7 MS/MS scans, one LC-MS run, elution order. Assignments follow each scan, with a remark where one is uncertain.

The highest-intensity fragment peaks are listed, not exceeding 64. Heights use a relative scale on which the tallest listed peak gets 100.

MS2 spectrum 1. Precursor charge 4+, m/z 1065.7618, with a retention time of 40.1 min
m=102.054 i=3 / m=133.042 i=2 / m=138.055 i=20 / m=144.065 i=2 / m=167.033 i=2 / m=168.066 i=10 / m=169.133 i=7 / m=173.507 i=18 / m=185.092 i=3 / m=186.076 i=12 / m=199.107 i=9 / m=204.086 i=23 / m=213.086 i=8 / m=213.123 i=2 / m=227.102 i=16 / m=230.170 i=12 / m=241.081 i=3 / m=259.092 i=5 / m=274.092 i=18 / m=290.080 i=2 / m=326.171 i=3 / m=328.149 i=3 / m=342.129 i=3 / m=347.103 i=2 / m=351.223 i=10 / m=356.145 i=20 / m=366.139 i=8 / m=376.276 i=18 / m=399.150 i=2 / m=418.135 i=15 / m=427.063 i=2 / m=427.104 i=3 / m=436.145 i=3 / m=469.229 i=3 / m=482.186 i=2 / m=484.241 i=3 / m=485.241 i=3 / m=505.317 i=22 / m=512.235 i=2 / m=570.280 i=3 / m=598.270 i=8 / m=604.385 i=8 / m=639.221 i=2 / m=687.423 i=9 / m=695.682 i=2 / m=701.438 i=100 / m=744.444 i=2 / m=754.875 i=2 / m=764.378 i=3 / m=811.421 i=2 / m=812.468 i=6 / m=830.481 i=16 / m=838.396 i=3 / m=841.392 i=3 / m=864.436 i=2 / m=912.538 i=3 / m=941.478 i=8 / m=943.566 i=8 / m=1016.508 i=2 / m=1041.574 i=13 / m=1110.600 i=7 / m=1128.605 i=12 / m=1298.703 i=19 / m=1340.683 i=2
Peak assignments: y1 +K[TMT6plex] 376.276 | y2 +E 505.317 | y3 +V 604.385 | y4 +P 701.438 | y4(2+) 351.223 | y5 +E 830.481 | y6 +L 943.566 | y9 +PEE 1298.703 | b4 687.423 | b5 +G 744.444 | b7 +PA 912.538 | b8 +E 1041.574 | b9 +S 1128.605 | b11 +PD 1340.683 | y5-18 812.468 | b9-18 1110.600 | b13-18(2+) 754.875 | b14-18(2+) 811.421 | a1 102.054 | int(SP) 185.092 | int(TP) 199.107 | int(PD) 213.086 | int(PE) 227.102 | int(EE-18) 241.081 | int(EE) 259.092 | int(EC[Carbamidomethyl]) 290.080 | int(EPV) 326.171 | int(TPE) 328.149 | int(PDE) 342.129 | int(GEC[Carbamidomethyl]) 347.103 | int(PEE) 356.145 | int(PDEG) 399.150 | int(PEEL) 469.229 | int(PDEGI) 512.235 | int(PEELE) 598.270 | immonium C(cam) 133.042 | whole tag 230.170
Peptide call: EVTK[TMT6plex]GPAESPDEGITTTEGEGEC[Carbamidomethyl]EQTPEELEPVEK[TMT6plex], 0.90

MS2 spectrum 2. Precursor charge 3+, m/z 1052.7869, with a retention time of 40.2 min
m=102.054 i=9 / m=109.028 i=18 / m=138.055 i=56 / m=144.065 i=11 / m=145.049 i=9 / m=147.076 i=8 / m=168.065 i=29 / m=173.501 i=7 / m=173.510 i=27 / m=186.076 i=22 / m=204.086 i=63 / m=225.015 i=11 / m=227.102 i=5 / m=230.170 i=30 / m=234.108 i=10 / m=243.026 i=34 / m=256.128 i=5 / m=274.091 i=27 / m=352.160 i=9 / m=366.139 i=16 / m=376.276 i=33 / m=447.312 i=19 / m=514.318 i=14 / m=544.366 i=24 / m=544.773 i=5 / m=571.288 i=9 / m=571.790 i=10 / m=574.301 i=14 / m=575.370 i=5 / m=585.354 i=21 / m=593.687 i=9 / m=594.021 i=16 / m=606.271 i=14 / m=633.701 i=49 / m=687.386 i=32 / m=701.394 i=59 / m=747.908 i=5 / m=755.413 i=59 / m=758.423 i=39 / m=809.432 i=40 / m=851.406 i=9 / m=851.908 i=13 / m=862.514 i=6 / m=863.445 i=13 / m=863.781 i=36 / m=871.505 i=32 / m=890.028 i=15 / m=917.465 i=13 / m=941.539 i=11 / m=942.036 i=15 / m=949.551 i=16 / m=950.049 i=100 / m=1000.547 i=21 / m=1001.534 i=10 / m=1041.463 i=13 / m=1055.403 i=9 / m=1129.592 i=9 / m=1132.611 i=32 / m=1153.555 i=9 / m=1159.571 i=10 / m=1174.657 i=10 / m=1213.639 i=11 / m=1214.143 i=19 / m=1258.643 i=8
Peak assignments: y1 +Q 147.076 | y2 +S 234.108 | y6 606.271 | y10 1055.403 | b3 +[TMT6plex]-DQT 574.301 | b4 +I 687.386 | b5 +A 758.423 | b6 +L 871.505 | b7 +E 1000.547 | b8 +E 1129.592 | immonium E 102.054 | whole tag 230.170
Peptide call: [TMT6plex]-DQTIALEEC[Carbamidomethyl]NQEGEPGTPANS[Phospho]PSSTSQ, 0.85

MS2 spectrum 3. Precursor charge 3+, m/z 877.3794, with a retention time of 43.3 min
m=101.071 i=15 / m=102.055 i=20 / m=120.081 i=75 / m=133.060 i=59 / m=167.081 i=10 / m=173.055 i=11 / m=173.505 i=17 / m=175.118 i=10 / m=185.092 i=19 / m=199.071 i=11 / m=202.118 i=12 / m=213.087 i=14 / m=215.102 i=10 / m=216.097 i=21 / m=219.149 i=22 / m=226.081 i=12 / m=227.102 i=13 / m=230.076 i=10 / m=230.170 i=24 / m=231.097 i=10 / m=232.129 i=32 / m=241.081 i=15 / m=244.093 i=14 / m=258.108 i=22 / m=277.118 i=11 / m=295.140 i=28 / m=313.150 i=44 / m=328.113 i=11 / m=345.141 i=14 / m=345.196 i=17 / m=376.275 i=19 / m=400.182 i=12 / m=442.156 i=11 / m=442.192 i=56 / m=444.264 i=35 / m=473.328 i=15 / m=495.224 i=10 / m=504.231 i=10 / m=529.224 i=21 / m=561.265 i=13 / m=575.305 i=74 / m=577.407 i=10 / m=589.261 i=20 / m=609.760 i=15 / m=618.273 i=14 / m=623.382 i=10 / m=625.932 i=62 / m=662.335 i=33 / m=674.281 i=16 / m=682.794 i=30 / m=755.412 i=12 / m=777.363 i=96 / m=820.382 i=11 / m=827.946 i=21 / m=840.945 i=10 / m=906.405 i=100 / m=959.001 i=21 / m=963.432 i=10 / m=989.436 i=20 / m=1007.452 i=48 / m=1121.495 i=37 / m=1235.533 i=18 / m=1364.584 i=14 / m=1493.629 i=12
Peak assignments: y1 +N 133.060 | y2 +V 232.129 | y7 820.382 | b1 +[TMT6plex]-D 345.196 | b2 +V 444.264 | b3 +M 575.305 | b4 +S 662.335 | b5 +D 777.363 | b6 +E 906.405 | b7 +T 1007.452 | b8 +N 1121.495 | b9 +N 1235.533 | b10 +E 1364.584 | b11 +E 1493.629 | y2-17 215.102 | b7-18 989.436 | int(SP-18) 167.081 | int(SP) 185.092 | int(ET-18) 213.087 | int(TN) 216.097 | int(NE-18) 226.081 | int(ET) 231.097 | int(NE) 244.093 | int(QE) 258.108 | int(EF) 277.118 | int(PSQ-18) 295.140 | int(PSQ) 313.150 | int(ETN) 345.141 | int(SPSQ) 400.182 | int(PSQE) 442.192 | int(PSQEF) 589.261 | immonium Q 101.071 | immonium E 102.055 | immonium F 120.081 | whole tag 230.170
Peptide call: [TMT6plex]-DVMSDETNNEETESPSQEFVN, 0.99

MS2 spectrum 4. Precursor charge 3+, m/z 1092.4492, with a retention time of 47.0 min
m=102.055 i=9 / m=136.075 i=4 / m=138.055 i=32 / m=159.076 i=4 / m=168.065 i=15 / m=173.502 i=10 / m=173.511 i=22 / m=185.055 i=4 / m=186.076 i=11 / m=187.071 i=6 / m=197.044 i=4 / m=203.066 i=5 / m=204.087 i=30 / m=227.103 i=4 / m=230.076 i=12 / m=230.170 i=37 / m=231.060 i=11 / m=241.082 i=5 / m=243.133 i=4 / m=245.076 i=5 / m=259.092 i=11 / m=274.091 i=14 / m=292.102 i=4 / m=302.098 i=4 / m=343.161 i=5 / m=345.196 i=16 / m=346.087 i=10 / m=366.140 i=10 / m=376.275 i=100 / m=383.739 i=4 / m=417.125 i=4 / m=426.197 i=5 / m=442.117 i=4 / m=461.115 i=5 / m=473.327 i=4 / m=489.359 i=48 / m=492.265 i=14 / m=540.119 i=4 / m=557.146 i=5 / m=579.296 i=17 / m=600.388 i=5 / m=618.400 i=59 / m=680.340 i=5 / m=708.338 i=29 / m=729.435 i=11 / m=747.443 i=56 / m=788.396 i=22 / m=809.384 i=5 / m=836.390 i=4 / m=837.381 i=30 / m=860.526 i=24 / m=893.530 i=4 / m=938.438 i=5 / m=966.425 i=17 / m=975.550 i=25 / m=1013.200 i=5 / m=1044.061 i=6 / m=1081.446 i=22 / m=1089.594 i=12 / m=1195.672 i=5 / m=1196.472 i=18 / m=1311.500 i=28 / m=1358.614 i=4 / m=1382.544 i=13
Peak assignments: y1 +K[TMT6plex] 376.275 | y2 +L 489.359 | y3 +E 618.400 | y4 +E 747.443 | y5 +L 860.526 | y6 +D 975.550 | y7 +N 1089.594 | b1 +[TMT6plex]-D 345.196 | b2 +F 492.265 | b3 +S 579.296 | b4 +E 708.338 | b5 +E 837.381 | b6 +E 966.425 | b7 +D 1081.446 | b8 +D 1196.472 | b9 +D 1311.500 | b10 +A 1382.544 | y3-18 600.388 | y4-18 729.435 | a4 680.340 | a5 809.384 | int(DA-28) 159.076 | int(DA) 187.071 | int(DD-28) 203.066 | int(DN) 230.076 | int(DD) 231.060 | int(EE-18) 241.082 | int(LE) 243.133 | int(ED) 245.076 | int(EE) 259.092 | int(DDA) 302.098 | int(NDL) 343.161 | int(DDD) 346.087 | int(DDDA) 417.125 | int(DDDD) 461.115 | immonium E 102.055 | whole tag 230.170
Peptide call: [TMT6plex]-DFSEEEDDDADDDDDDNNDLEELK[TMT6plex], 0.99

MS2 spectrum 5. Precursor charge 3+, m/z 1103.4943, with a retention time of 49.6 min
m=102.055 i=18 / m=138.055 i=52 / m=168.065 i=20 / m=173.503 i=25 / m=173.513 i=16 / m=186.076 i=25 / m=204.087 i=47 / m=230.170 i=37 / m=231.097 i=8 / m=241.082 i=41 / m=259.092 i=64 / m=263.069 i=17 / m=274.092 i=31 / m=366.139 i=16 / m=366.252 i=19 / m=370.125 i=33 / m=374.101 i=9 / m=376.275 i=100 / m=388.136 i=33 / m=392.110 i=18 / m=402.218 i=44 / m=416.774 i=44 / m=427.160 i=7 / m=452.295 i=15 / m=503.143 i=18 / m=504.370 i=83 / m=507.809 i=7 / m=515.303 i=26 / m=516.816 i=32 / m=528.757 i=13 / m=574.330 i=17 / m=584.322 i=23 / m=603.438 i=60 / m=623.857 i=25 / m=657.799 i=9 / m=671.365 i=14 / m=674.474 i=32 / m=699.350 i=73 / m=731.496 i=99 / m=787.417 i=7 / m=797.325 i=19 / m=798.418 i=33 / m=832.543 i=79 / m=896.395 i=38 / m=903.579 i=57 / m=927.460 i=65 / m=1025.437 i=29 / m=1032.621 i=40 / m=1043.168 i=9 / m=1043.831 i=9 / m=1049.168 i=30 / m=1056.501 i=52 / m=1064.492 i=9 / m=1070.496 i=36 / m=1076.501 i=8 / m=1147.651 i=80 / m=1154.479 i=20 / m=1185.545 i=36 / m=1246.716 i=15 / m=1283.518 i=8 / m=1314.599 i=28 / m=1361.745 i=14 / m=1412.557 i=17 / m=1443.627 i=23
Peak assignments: y19(2+) 1025.437 | b6 798.418 | b7 +E 927.460 | b8 +E 1056.501 | immonium E 102.055 | whole tag 230.170
Peptide call: [TMT6plex]-ELGPDGEEAEGPGAGDGPPRSFDWGYEER at M+3, 0.60

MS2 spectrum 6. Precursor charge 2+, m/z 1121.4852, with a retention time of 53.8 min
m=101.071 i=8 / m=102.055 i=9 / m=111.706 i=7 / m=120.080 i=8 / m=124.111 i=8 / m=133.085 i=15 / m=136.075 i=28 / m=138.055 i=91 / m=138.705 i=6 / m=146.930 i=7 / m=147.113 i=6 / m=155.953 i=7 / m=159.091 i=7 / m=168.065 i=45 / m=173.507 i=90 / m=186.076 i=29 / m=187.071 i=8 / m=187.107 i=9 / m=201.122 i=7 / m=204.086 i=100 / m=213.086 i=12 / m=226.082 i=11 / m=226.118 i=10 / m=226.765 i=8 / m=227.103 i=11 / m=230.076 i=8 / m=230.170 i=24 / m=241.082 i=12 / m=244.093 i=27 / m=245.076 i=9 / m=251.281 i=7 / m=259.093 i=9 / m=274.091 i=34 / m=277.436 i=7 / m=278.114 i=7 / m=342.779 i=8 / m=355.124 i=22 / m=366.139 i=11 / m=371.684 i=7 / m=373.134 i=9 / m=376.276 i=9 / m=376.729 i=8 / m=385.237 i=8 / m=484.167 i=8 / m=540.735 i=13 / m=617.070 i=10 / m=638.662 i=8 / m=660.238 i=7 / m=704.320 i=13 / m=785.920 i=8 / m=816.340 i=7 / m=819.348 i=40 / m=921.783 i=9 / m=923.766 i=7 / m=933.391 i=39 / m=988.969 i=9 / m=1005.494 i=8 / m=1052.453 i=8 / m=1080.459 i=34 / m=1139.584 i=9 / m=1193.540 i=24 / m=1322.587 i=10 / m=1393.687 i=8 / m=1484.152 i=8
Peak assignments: b4 704.320 | b5 +D 819.348 | b6 +N 933.391 | b7 +F 1080.459 | b8 +L 1193.540 | b9 +E 1322.587 | y1-18 102.055 | immonium F 120.080 | whole tag 230.170
Peptide call: [TMT6plex]-DNMNDNFLEGEEENELT, 0.80

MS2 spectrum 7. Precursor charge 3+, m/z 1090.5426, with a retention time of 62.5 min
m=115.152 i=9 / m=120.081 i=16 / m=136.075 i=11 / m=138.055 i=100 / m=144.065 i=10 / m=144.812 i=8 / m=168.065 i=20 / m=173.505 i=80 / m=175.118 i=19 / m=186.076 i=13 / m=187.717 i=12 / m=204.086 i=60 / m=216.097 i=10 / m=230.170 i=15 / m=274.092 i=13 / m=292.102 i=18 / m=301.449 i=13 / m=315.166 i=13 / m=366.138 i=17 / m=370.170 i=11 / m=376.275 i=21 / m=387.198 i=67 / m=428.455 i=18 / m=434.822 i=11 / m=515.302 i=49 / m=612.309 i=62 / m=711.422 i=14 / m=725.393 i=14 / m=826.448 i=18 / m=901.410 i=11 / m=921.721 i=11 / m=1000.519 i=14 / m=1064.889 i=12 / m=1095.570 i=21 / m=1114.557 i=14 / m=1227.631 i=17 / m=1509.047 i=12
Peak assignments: y1 +R 175.118 | y3 +PN[Deamidated] 387.198 | y5 +PQ 612.309 | y6 +L 725.393 | y9 +IEQ 1095.570 | b3 +[TMT6plex]-VAD 515.302 | b5 +PV 711.422 | b6 +D 826.448 | b8 +SS 1000.519 | b9 +N 1114.557 | b10 +L 1227.631 | y3-17 370.170 | int(SNL) 315.166 | whole tag 230.170
Peptide call: [TMT6plex]-VADPVDSSNLDTC[Carbamidomethyl]GSISQVIEQLPQPN[Deamidated]R, 0.90

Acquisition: Derived from Homo sapiens. SDS lysis of frozen tumour tissue, pooling per subgroup, trypsin digestion, TMT 4-plex labelling, basic pH RP fractionation into 12 fractions, TiO2 phosphopeptide enrichment; nanoLC-MS/MS on Orbitrap Fusion/Velos, HCD, data-dependent. The protease here was trypsin. Precursor fragmentation: HCD.